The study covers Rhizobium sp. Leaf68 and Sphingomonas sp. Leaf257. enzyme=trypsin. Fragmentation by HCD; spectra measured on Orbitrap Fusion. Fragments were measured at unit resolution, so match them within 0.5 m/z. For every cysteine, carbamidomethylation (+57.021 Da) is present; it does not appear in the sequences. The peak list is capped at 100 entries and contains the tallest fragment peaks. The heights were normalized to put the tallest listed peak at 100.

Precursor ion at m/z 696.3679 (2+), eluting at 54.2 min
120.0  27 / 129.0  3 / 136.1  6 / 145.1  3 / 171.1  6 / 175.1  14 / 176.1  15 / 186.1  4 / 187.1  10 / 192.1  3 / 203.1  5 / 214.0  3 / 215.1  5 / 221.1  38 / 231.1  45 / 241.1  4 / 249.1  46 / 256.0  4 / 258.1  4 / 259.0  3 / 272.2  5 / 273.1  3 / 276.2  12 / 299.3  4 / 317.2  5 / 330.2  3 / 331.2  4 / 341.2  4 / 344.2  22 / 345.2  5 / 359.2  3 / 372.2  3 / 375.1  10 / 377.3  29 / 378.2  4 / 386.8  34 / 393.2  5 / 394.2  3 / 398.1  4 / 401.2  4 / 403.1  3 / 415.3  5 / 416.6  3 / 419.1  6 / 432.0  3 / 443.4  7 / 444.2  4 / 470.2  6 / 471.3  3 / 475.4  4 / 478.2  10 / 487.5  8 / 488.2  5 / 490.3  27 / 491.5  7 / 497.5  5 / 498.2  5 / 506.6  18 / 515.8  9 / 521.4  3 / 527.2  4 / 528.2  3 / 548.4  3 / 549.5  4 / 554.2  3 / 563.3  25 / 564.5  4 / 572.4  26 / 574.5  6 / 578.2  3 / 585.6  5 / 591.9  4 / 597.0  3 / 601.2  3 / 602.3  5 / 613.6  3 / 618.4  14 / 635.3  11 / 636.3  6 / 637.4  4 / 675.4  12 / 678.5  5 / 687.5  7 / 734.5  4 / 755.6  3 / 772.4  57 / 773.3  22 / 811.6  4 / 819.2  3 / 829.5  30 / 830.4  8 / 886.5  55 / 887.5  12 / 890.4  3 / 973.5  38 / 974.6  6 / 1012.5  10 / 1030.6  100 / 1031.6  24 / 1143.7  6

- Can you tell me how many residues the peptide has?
  14 residues long.

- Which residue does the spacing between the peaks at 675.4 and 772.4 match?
  Spacing 97.0 -> proline (P), residue mass 97.1.

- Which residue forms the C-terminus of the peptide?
  The residue is arginine (R).

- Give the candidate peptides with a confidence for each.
  FTIGSGGPGQLTTR
Confidence: 99%
Lower-ranked matches: -

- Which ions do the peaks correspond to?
  y1 (175.1), a2 (221.1), b2-18 (231.1), b2 (249.1), y2 (276.2), b3-18 (344.2), y3 (377.3), y3 isotope (378.2), y7^2 (386.8), b4-18 (401.2), a5 or y10-18^2 (478.2), b5-18 (488.2), y4 (490.3), y11^2 (515.8), b6 (563.3), b6 isotope (564.5), y12^2 (572.4), b7-18 (602.3), y5 (618.4), y6 (675.4), y7 (772.4), y7 isotope (773.3), y8 (829.5), y8 isotope (830.4), y9 (886.5), y9 isotope (887.5), y10 (973.5), y10 isotope (974.6), y11-18 (1012.5), y11 (1030.6), y11 isotope (1031.6), y12 (1143.7)

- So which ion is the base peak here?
  m/z 1030.6 is identified as y11, representing the last 11 residues (GSGGPGQLTTR), charge 1+.

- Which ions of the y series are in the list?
  y1, y2, y3, y4, y5, y6, y7, y8, y9, y10, y11 and y12.

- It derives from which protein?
  Branched-chain-amino-acid aminotransferase (HLV41_11260, A0A7Y7QX22, Sphingomonas sanguinis), residues 330 to 343; the same sequence is also encoded elsewhere (other genes: 3).